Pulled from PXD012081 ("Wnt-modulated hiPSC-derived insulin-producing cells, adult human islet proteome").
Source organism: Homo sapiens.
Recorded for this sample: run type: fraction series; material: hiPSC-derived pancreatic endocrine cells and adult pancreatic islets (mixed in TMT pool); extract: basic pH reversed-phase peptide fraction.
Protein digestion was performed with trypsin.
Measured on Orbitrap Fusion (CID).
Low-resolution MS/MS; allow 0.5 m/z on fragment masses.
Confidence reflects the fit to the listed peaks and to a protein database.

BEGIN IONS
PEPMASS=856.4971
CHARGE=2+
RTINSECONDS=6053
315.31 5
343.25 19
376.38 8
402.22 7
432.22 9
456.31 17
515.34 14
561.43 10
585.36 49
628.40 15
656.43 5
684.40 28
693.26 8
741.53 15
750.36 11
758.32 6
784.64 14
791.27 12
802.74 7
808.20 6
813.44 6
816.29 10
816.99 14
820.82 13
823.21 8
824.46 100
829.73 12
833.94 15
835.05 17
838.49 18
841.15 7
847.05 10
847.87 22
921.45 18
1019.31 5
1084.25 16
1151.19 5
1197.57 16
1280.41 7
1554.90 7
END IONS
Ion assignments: 376.38 y1 +K[TMT6plex]; 693.26 y4 +PGY; 750.36 y5 +G; 921.45 y7 +GN; 1197.57 y9 +LY; 402.22 b2 +[TMT6plex]-TA; 515.34 b3 +I; 628.40 b4 +L
Top hit: [TMT6plex]-TAILYGNGPGYK[TMT6plex]
Confidence: near certain
Chemical formula: C74[13C]8H128N16[15N]2O21; Monoisotopic mass: 1710.9711 Da; Mass error: +5.0 ppm; Intensity explained: 16%; Cleavages seen: 7 of 11; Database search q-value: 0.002; Species: Homo sapiens; Measured neutral mass: 1710.980 Da; Specificity: one end was not made by the enzyme